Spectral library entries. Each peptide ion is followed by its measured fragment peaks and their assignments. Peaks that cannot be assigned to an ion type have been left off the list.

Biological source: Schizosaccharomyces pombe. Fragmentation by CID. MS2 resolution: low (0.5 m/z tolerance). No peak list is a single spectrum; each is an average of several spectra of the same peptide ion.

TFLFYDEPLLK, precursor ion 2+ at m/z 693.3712
  221.2 | 16 a2
  249.1 | 24 b2
  362.3 | 22 b3
  470.4 | 30 y4
  481.3 | 12 a4
  509.4 | 21 b4
  569.4 | 27 y9^2
  599.4 | 19 y5
  672.3 | 32 b5
  673.3 | 15 b5 isotope
  684.4 | 42 precursor-18^2
  714.4 | 43 y6
  877.5 | 100 y7
  878.6 | 23 y7 isotope
  916.3 | 19 b7
  1024.5 | 91 y8
  1025.5 | 23 y8 isotope
  1137.6 | 69 y9
  1138.5 | 21 y9 isotope
  1239.6 | 32 b10
  1240.5 | 13 b10 isotope
Reliability: 99%

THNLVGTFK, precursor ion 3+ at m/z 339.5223
  283.1 | 84 b5^2
  294.2 | 4 y2
  332.9 | 12 y6^2
  395.4 | 2 y3
  452.3 | 100 y4
  453.3 | 6 y4 isotope
  466.2 | 25 b4
  565.4 | 5 b5
Reliability: 99%

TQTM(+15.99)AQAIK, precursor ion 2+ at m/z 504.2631
  230.1 | 7 b2
  459.2 | 2 y4
  495.2 | 100 precursor-18^2
  530.4 | 2 y5
  760.4 | 2 y7-18
  778.4 | 33 y7
  779.4 | 6 y7 isotope
  843.4 | 3 b8-18
  861.4 | 4 b8
Reliability: 99%